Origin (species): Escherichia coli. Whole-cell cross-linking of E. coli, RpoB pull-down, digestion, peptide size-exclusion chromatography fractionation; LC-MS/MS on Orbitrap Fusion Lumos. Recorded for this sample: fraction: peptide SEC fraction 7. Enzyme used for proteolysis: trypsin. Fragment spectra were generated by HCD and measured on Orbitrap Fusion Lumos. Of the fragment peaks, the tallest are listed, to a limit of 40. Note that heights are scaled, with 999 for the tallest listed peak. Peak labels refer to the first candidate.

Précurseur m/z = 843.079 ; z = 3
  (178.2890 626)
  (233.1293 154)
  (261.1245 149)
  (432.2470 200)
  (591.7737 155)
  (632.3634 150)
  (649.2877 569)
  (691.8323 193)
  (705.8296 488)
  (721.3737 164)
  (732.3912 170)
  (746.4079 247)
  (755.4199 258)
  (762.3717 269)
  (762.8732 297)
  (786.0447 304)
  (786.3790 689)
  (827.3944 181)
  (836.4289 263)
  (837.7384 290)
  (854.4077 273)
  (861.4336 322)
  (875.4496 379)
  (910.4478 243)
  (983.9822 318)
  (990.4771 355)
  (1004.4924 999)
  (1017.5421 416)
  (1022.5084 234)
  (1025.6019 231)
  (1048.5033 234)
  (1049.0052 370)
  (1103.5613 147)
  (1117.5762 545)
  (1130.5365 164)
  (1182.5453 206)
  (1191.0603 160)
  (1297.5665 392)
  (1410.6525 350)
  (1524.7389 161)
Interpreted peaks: no assignments
Top candidate: unidentified